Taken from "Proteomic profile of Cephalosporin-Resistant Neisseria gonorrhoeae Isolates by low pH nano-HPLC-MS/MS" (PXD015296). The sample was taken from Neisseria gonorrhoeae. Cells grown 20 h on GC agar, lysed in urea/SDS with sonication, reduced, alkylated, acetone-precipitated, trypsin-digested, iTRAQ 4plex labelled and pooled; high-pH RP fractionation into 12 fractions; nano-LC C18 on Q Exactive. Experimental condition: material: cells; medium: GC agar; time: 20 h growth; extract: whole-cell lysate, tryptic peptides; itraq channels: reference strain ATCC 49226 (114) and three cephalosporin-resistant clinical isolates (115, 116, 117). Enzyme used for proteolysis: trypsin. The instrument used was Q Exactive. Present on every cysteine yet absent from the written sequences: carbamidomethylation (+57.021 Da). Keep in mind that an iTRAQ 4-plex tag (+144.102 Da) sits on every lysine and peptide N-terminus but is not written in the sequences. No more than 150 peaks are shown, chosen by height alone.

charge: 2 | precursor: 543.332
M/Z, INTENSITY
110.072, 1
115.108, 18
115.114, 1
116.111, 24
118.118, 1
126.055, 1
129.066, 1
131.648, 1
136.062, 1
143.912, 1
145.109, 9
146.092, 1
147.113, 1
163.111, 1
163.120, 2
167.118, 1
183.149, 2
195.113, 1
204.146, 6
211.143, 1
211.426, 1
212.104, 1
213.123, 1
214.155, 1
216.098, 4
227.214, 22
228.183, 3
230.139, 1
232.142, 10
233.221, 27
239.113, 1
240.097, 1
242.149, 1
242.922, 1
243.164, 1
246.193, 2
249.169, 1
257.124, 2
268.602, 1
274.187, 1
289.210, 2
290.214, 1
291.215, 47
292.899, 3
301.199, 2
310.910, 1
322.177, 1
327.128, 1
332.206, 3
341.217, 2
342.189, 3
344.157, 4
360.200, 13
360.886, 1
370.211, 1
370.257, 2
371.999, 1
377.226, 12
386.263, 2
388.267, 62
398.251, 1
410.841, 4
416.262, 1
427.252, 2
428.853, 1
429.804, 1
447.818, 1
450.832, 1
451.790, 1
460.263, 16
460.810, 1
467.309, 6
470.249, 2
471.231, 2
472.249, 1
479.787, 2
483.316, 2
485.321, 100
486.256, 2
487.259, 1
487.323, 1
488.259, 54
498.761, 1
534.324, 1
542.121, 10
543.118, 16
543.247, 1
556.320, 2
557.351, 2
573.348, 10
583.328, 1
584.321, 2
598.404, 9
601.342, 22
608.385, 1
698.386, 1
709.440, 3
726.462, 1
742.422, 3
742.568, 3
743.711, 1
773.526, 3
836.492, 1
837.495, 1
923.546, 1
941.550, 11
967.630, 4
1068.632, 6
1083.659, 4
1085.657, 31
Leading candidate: SQQLPPK (prob. 0.99)
Molecular formula: C43[13C]6H84N12[15N]2O13; Calculated monoisotopic mass: 1084.6484 Da; Explained intensity: 71%; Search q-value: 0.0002; Taxon: Neisseria gonorrhoeae; Neutral mass: 1084.649 Da
Fragment annotation:
- y1, 291.215
- y2, 388.267
- y3, 485.321
- y4, 598.404
- y5, 726.462
- b1, 232.142
- b2, 360.200
- b3, 488.259
- b4, 601.342
- y1-NH3, 274.187
- y2-H2O, 370.257
- y3-H2O, 467.309
- y5-NH3, 709.440
- b2-H2O, 342.189
- b3-H2O, 470.249
- b3-NH3, 471.231
- b4-H2O, 583.328
- b4-NH3, 584.321
- a1, 204.146
- a2, 332.206
- a3, 460.263
- a4, 573.348
- p-H2O²⁺, 534.324
- p, 1085.657
- PP-CO internal, 167.118
- LP-CO internal, 183.149
- PP internal, 195.113
- LP internal, 211.143
- QL-CO internal, 214.155
- QL internal, 242.149
- QQ internal, 257.124
- QQL internal, 370.211
- whole tag, 145.109
- reporter, 115.108
- reporter, 115.114
- reporter, 116.111